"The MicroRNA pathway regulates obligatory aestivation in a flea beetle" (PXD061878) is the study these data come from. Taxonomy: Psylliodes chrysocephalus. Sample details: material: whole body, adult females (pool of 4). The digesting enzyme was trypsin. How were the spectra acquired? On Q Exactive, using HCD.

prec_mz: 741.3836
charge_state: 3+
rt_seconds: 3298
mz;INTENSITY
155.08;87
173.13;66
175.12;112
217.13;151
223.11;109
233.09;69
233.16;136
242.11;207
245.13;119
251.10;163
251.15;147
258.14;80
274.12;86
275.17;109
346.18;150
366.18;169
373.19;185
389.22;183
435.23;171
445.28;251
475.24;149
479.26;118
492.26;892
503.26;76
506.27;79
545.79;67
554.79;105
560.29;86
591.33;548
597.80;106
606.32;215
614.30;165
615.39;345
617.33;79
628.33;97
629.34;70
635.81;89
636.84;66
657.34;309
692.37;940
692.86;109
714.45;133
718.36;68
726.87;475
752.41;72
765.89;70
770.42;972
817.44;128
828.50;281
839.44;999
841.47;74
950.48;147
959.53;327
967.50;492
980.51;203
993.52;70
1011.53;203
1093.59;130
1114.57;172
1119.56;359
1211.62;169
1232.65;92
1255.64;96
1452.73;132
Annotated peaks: 155.08: int PG, 175.12: y1, 217.13: int PF-CO, 242.11: int PGS, 245.13: int PF, 251.15: int IH, 258.14: int TVG, 366.18: int DIH, 373.19: int PFQ, 435.23: y3, 479.26: int DIHI, 492.26: y4, 506.27: b9++, 545.79: b10-H2O++, 554.79: b10++, 591.33: y5, 597.80: y10-NH3++, 606.32: y10++, 628.33: b11++, 629.34: a5, 657.34: b5, 692.37: y6, 726.87: y13++, 752.41: b6-H2O, 765.89: b13++, 770.42: b6, 839.44: y7, 950.48: y8-NH3, 967.50: y8, 993.52: b9-H2O, 1011.53: b9, 1114.57: y9, 1211.62: y10, 1255.64: b11, 1452.73: y13
Top candidate: YKDIHIPGSPFQFTVGPYR, probability 0.99
Modified residues: none
Share of listed intensity explained: 68%
Backbone bonds with an ion: 11 of 18
Protein: Filamin (PSYICH_LOCUS4462, A0A9P0GBA2)
Likely co-fragmented peptide: FIQIYSLANGEVK, charge 2, m/z 741.40; its peaks: 389.22: b3, 817.44: y8, 980.51: y9, 1093.59: y10